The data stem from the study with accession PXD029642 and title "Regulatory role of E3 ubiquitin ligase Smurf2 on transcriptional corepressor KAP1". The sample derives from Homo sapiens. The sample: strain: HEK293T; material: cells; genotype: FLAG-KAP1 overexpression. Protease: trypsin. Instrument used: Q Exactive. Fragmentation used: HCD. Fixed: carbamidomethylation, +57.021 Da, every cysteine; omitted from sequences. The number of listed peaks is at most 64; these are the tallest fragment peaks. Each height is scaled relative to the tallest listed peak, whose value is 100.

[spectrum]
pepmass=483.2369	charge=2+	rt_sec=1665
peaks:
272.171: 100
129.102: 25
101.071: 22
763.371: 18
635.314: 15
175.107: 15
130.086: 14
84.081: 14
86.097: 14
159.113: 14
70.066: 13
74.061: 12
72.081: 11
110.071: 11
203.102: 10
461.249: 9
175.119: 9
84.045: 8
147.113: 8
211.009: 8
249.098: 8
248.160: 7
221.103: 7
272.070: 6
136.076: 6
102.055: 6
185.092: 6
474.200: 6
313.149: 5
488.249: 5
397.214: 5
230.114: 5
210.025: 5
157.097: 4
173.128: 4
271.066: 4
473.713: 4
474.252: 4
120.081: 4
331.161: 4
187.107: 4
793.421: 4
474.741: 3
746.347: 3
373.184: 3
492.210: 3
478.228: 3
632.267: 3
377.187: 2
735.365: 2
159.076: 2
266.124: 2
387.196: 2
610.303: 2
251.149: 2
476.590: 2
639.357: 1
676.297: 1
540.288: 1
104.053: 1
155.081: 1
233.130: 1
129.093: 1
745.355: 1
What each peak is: 175.119 y_1 +R, 272.171 y_2 +P, 387.196 y_3 +D, 488.249 y_4 +T, 635.314 y_5 +F, 763.371 y_6 +Q, 203.102 b_2 +TT, 331.161 b_3 +Q, 478.228 b_4 +F, 745.355 y_6-H2O, 746.347 y_6-NH3, 373.184 y_6-H2O(2+), 185.092 b_2-H2O, 313.149 b_3-H2O, 676.297 b_6-H2O, 74.061 a_1, 175.107 a_2, 230.114 TQ internal, 492.210 QFTD internal, 70.066 immonium P, 84.045 immonium Q-NH3, 101.071 immonium Q, 120.081 immonium F
Peptide: TTQFTDPR [99%]
Monoisotopic mass: 964.4614 Da
Bonds covered: 6 of 7
Neutral mass: 964.459 Da
Order not fixed by the main ion series: none